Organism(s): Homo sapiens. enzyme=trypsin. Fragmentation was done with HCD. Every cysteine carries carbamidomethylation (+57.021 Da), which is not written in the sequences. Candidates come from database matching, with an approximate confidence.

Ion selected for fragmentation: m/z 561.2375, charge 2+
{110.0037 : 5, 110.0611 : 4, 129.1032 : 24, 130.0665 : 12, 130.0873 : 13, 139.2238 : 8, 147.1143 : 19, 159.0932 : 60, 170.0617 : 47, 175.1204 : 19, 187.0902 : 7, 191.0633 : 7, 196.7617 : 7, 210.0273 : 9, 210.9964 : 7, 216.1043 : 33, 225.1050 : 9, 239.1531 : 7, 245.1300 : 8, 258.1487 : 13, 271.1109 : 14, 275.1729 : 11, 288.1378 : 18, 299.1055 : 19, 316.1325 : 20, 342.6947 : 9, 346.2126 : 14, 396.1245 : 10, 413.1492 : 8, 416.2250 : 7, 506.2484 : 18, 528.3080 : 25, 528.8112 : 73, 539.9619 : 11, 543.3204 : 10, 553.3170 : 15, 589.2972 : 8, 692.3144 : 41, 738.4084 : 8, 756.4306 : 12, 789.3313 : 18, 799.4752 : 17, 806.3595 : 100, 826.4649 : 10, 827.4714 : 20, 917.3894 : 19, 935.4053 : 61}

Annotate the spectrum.
147.1143  y1 +K
275.1729  y2 +Q
346.2126  y3 +A
506.2484  y4 +C
692.3144  y6 +GE
806.3595  y7 +N
935.4053  y8 +E
316.1325  b2 +WE
129.1032  y1-H2O
130.0873  y1-NH3
258.1487  y2-NH3
789.3313  y7-NH3
917.3894  y8-H2O
413.1492  b3-NH3
288.1378  a2
159.0932  Imm-W

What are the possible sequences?
WENGECAQK [near certain]

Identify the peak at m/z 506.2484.
The annotation at m/z 506.2484 is y4, which stands for the last 4 residues (CAQK), charge 1+.

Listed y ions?
y1, y2, y3, y4, y6, y7 and y8.

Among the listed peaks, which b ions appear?
b2.